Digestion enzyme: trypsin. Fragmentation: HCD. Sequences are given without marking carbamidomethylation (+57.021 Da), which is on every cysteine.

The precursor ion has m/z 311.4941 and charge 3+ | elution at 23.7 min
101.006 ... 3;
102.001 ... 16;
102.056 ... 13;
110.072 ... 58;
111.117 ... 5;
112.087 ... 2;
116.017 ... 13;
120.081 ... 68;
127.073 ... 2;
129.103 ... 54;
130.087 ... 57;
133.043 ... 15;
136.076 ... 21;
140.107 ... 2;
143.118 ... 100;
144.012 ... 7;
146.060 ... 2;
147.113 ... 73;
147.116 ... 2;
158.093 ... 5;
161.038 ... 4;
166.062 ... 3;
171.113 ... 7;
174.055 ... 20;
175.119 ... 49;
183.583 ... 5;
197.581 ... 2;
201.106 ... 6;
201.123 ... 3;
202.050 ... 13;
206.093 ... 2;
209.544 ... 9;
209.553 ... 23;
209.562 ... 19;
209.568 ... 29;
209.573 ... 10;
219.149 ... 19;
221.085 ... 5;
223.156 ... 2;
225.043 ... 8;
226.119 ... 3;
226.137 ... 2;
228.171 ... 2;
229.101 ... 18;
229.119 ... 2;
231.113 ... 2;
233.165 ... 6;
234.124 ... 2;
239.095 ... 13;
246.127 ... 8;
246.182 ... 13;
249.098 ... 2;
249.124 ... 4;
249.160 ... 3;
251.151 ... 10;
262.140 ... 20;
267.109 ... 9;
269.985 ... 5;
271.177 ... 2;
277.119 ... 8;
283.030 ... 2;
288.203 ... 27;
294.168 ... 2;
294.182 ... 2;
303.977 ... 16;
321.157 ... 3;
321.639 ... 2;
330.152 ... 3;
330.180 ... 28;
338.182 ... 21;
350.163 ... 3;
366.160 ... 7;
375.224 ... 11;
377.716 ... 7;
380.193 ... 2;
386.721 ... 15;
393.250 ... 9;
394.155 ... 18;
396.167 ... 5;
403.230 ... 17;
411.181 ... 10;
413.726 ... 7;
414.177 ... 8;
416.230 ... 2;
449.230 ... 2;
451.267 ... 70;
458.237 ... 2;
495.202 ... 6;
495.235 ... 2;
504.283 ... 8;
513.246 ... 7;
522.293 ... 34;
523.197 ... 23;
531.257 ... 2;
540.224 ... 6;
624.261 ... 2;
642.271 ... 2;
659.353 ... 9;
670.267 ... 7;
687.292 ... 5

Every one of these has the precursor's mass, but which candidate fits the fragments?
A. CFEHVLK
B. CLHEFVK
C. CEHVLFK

CLHEFVK (B). How many b and y ions match? 2 for A, 11 for B and 3 for C.

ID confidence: 0.99
Assignments: 147.11 [y1], 120.08 [F immonium], 110.07 [H immonium], 130.09 [y1-NH3], 129.10 [y1-H2O], 522.29 [y4], 330.18 [y5^2], 133.04 [a1], 386.72 [y6^2], 102.06 [E immonium], 246.18 [y2], 411.18 [b3], 393.25 [y3], 659.35 [y5], 504.28 [y4-H2O], 414.18 [int HEF], 246.13 [a2], 377.72 [y6-H2O^2], 513.25 [int HEFV], 540.22 [b4], 396.17 [int HEF-H2O], 687.29 [b5], 380.19 [int LHE], 228.17 [y2-H2O], 206.09 [b3^2]